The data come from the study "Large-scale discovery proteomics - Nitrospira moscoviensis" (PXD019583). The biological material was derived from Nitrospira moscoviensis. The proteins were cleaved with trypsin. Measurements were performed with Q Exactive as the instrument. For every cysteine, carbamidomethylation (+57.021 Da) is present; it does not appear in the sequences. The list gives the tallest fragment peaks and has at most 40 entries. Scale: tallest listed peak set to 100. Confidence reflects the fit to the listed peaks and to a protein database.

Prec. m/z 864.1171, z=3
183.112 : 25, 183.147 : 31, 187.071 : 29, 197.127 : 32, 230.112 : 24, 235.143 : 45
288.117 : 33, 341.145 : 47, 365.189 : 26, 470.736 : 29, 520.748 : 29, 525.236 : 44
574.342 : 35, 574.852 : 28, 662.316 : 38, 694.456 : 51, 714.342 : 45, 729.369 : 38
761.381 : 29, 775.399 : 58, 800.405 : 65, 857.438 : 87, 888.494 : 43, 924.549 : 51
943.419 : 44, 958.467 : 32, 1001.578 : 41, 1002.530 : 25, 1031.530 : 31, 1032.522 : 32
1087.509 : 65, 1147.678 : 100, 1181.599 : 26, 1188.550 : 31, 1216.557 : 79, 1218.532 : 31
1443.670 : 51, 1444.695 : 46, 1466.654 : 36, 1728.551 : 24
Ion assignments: {"694.456": "y6", "1147.678": "y10", "574.342": "y10++", "729.369": "b7", "365.189": "b7++", "800.405": "b8", "958.467": "b10", "1087.509": "b11", "1216.557": "b12", "1443.670": "b14", "470.736": "b10-H2O++", "230.112": "internal ATG", "288.117": "internal TGE", "341.145": "internal PDQ"}
Best match: RSPSGPFATGEELNPDQIAHLILK (0.90)
Molecular formula: C115H184N32O36 | Calculated monoisotopic mass: 2589.3551 Da | Mass error: -9.9 ppm | Intensity explained: 41% | Bond coverage: 7 of 23 | Protein's organism: Nitrospira moscoviensis | Measured neutral mass: 2589.329 Da